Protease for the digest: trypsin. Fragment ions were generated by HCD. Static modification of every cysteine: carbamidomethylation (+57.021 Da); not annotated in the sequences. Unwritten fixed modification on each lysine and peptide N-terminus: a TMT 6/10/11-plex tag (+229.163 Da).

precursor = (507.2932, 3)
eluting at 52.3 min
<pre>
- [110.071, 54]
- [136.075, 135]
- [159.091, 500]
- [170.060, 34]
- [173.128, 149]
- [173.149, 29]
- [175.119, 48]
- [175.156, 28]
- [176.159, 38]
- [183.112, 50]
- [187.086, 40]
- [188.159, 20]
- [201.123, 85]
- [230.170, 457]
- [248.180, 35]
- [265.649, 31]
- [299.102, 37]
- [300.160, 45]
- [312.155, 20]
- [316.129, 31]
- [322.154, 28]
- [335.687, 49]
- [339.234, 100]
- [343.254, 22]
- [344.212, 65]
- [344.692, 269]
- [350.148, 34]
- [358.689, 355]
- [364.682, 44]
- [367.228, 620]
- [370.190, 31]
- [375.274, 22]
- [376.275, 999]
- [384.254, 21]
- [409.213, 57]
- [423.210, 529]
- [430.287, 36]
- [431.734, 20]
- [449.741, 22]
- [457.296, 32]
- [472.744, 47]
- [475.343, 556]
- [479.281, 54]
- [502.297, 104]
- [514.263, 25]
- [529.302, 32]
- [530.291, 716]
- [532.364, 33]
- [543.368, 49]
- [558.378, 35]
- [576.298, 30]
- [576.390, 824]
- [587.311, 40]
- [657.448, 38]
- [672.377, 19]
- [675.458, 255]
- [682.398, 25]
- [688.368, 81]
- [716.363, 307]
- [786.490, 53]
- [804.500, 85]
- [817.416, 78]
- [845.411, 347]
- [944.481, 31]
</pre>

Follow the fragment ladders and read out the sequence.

From precursor m/z 507.2932 and charge 3+, the neutral mass comes to 1518.858 Da.

y series, read from the C-terminus, starting from water plus a proton (19.018):
y1 376.275: +357.257 = K(+229.16)
y2 475.343: +99.068 = V
y3 576.390: +101.047 = T
y4 675.458: +99.068 = V
y5 804.500: +129.042 = E
Last y ion to whole peptide (MH+): 715.37 = a gap (residues unknown)

b ladder from the N-terminus, baseline proton = 1.007:
b1 367.228: +366.221 = H with the terminal +229.16
b2 530.291: +163.063 = Y
b3 716.363: +186.072 = W
b4 845.411: +129.048 = E
b5 944.481: +99.070 = V
Whole peptide (MH+, less water) minus the last b ion: 557.37 = a gap (residues unknown)

The peptide in the match is HYWEVTVK, at 1518.860 Da by calculation.

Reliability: 0.99
Fragment ions: y1 376.275; y3 576.390; b2 530.291; b1 367.228; y2 475.343; b4++ 423.210; imm W 159.091; cleaved tag 230.170; b3++ 358.689; b4 845.411; b3 716.363; y4 675.458; int. VT-CO 173.128; imm Y 136.075; a2 502.297; a1 339.234; y5 804.500; int. VT 201.123; a3 688.368; a4 817.416; imm H 110.071; y5-H2O 786.490; int. VT-H2O 183.112; b5++ 472.744; y4-H2O 657.448; y3-H2O 558.378; int. YW 350.148; b2++ 265.649; b5 944.481; int. WE 316.129; int. YW-CO 322.154; b6-H2O++ 514.263